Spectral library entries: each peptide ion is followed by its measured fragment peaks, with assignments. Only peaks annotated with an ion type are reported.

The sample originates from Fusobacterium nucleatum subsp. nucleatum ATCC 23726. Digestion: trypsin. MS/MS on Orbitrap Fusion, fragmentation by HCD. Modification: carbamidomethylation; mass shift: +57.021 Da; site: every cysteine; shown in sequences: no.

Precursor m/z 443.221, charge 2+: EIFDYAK
101.1074	14 = imm K
102.0550	67 = a1
120.0809	999 = imm F
129.1024	280 = y1-H2O
130.0864	188 = y1-NH3
136.0758	458 = imm Y
147.1130	397 = y1
200.1398	79 = y2-H2O
201.1239	35 = y2-NH3
207.1132	62 = internal-YA-CO
215.1394	517 = a2
218.1503	467 = y2
225.1238	32 = b2-H2O
235.1082	140 = internal-YA
243.1342	19 = b2
251.1032	175 = internal-DY-CO
263.1032	307 = internal-FD
279.0982	145 = internal-DY
350.1356	38 = internal-DYA
372.1925	16 = b3-H2O
376.1877	20 = internal-IFD
381.2141	357 = y3
426.1669	170 = internal-FDY
478.2309	26 = y4-H2O
479.2144	27 = y4-NH3
496.2410	331 = y4
497.2040	19 = internal-FDYA
625.2977	11 = y5-H2O
643.3097	209 = y5
Chance of being right: 99%

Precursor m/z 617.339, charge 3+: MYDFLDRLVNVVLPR
175.1192	221 = y1
255.1452	264 = y2-NH3
267.1164	999 = a2
484.3228	333 = y4
533.3480	206 = y9(2+)
583.3936	187 = y5
590.8621	188 = y10(2+)
647.4048	419 = y11(2+)
720.9392	931 = y12(2+)
778.4520	912 = y13(2+)
859.9861	530 = y14(2+)
909.5903	234 = y8
Chance of being right: 99%